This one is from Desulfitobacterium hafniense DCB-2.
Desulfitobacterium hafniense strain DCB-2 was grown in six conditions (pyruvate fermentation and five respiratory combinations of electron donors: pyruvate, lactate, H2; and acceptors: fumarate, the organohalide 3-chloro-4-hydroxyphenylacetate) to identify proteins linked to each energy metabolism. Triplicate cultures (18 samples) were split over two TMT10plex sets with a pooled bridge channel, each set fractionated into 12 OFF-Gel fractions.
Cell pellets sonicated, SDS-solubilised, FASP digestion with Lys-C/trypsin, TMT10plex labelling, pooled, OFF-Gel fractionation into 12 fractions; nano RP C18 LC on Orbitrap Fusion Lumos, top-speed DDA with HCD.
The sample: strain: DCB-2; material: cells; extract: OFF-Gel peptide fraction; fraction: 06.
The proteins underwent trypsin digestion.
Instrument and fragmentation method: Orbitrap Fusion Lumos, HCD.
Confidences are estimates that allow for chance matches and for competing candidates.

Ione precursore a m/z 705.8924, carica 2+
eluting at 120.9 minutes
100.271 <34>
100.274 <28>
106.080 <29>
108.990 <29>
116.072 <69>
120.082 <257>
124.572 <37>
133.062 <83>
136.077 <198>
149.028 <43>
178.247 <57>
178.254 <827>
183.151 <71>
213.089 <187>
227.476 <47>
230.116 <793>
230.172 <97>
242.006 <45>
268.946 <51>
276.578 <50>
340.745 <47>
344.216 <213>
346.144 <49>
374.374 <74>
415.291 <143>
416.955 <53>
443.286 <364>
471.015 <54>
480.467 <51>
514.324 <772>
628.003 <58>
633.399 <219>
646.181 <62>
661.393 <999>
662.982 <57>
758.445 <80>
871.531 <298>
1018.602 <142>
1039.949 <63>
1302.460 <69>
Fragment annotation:
120.082  immonium F
133.062  y1
136.077  immonium Y
213.089  y2-17
230.116  y2
230.172  cleaved tag
344.216  b1
415.291  a2
443.286  b2
514.324  b3
633.399  a4
661.393  b4
758.445  b5
871.531  b6
1018.602  b7
Shortlist:
- (tmt)-NVAFPIFYPN | 99%
Precursor error: +11.1 ppm | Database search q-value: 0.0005 | Organism: Desulfitobacterium hafniense | Measured neutral mass: 1409.770 Da